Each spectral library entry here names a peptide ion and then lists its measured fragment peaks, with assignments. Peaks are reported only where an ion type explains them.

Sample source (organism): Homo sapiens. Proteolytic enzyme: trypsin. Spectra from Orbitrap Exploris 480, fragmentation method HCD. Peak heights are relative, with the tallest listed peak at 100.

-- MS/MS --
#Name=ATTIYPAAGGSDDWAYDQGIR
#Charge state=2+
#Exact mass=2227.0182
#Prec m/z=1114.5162
136.075,5 imm. Y
141.102,4 int PA-CO
169.098,5 int PA
175.119,5 y1
187.144,4 int TI-CO
215.139,4 int TI
240.134,7 int PAA
256.129,35 b3-H2O
274.140,7 b3
277.155,3 int IY
345.226,3 y3
359.228,9 a4
369.215,22 b4-H2O
387.224,16 b4
473.282,22 y4
522.290,6 a5
532.276,5 b5-H2O
550.284,3 b5
588.315,5 y5
751.369,7 y6
822.411,11 y7
839.876,27 y16++
921.416,10 y17++
1008.495,22 y8
1123.520,12 y9
1238.543,4 y10
1325.591,4 y11
1382.607,6 y12
1439.619,33 y13
1510.657,18 y14
1581.695,9 y15
1678.748,100 y16
1841.801,19 y17
Confidence: 0.99

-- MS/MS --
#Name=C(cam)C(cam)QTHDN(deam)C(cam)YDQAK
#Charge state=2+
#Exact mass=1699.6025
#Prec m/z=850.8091
129.103,68 y1-H2O
130.088,55 y1-NH3
147.113,90 y1
218.151,69 y2
321.070,74 b2
328.200,50 y3-H2O
329.182,100 y3-NH3
346.210,89 y3
461.235,49 y4
687.235,60 b5
784.334,53 y6
802.271,83 b6
841.809,86 parent-H2O++
1014.393,84 y8
1151.458,73 y9
1355.435,69 b10
Confidence: 0.98